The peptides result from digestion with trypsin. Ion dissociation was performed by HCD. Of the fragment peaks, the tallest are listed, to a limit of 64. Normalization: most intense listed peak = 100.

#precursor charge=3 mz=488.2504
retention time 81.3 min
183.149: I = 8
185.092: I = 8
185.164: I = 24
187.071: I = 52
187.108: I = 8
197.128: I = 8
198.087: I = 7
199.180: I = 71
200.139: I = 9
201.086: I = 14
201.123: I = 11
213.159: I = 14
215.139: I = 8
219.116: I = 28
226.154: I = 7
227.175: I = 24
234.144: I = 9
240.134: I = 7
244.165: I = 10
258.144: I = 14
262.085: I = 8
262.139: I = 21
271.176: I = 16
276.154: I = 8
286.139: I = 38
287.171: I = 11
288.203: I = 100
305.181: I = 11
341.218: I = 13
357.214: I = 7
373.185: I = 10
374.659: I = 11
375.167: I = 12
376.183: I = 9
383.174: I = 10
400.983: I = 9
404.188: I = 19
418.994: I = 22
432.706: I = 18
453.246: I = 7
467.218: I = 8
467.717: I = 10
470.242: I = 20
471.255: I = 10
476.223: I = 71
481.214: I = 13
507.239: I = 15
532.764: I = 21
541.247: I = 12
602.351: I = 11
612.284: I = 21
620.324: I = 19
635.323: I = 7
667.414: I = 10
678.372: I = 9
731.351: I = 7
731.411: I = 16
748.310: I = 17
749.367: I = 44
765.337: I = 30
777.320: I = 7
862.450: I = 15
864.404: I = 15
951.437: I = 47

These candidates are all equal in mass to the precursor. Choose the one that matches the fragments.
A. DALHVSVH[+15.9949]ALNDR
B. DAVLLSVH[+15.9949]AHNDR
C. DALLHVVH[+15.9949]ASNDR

Choice B (DAVLLSVH[+15.9949]AHNDR).

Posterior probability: 0.90
Fragment ions: 187.071 (b2) | 258.144 (a3) | 286.139 (b3) | 374.659 (y6-NH3(2+)) | 383.174 (y6(2+)) | 404.188 (y3) | 432.706 (y7(2+)) | 453.246 (internal LSVH[+15.9949]) | 467.218 (y8-H2O(2+)) | 467.717 (y8-H2O(2+) iso1) | 476.223 (y8(2+)) | 532.764 (y9(2+)) | 541.247 (y4) | 612.284 (y5) | 748.310 (y6-NH3) | 765.337 (y6) | 864.404 (y7) | 951.437 (y8)